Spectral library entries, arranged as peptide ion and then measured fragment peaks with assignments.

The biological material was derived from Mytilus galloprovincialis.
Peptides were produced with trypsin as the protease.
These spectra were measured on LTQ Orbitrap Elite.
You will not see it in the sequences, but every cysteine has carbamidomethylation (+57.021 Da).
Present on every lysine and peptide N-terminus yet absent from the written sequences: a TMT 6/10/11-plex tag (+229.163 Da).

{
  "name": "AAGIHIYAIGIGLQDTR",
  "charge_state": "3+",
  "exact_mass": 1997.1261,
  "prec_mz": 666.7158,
  "data": [[110.071, 77, "immonium H"], [120.081, 2], [136.076, 5, "immonium Y"], [143.118, 4], [159.092, 3], [175.119, 8, "y1"], [230.170, 6, "whole tag"], [248.182, 4], [249.160, 3], [253.241, 9], [255.261, 9], [257.255, 7], [259.141, 2, "y2-NH3"], [261.268, 11], [276.166, 21, "y2"], [315.177, 3], [372.246, 4, "b2"], [374.168, 2, "y3-NH3"], [429.265, 27, "b3"], [514.355, 28, "a4"], [542.350, 100, "b4"], [632.335, 3, "y5"], [651.413, 4, "a5"], [679.407, 26, "b5"], [689.358, 9, "y6"], [704.906, 2], [778.967, 2], [802.442, 5, "y7"], [859.463, 32, "y8"], [940.540, 2], [972.545, 16, "y9"], [1039.354, 2], [1043.581, 22, "y10"], [1049.774, 2], [1081.692, 7], [1206.645, 36, "y11"], [1319.730, 7, "y12"], [1574.516, 2], [1625.286, 2], [1911.951, 2]]
}
ID confidence: 99%

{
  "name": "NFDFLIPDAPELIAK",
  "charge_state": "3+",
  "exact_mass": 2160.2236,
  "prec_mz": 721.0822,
  "data": [[120.081, 14, "immonium F"], [213.087, 11, "int PD"], [227.103, 23, "int PE"], [251.248, 22], [255.261, 10], [257.255, 14], [261.269, 15], [284.124, 10, "int PDA"], [376.276, 13, "y1"], [447.312, 38, "y2"], [515.841, 11], [560.395, 36, "y3"], [606.308, 49, "b3"], [670.018, 10], [673.482, 14, "y4"], [702.353, 10], [748.973, 11], [753.375, 64, "b4"], [802.517, 15, "y5"], [838.465, 14, "a5"], [864.025, 10], [866.459, 100, "b5"], [899.574, 15, "y6"], [918.962, 14], [975.707, 10], [979.542, 27, "b6"], [1009.474, 10], [1103.694, 10], [1191.634, 10], [1214.888, 15], [1444.711, 11], [1465.956, 16], [1480.708, 12], [1491.617, 11], [1526.585, 12], [1531.129, 12], [1537.243, 15], [1887.631, 13], [1917.085, 13], [1964.302, 19]]
}
ID confidence: 99%

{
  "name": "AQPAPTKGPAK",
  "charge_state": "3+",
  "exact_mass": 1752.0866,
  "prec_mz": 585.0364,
  "data": [[101.071, 4, "immonium Q"], [186.153, 4], [188.159, 4], [230.171, 43, "whole tag"], [251.248, 100], [255.261, 77], [257.255, 51], [257.268, 5], [259.275, 38], [261.269, 74], [273.213, 12, "a1"], [297.155, 3, "int QPA"], [301.207, 17, "b1"], [376.275, 6, "y1"], [401.271, 13, "a2"], [429.266, 29, "b2"], [544.365, 8, "y3"], [597.357, 14, "b4"], [601.388, 19, "y4"], [998.613, 5], [999.622, 17], [1001.623, 4], [1002.629, 9], [1156.750, 10, "y7"], [1166.693, 5], [1167.703, 13], [1169.710, 13], [1249.186, 3], [1281.744, 5], [1324.827, 6, "y9"], [1395.429, 3], [1413.292, 3], [1436.826, 6], [1438.822, 4], [1440.858, 10], [1441.835, 7], [1444.855, 10], [1516.355, 3], [1631.703, 4], [1719.305, 5]]
}
ID confidence: 99%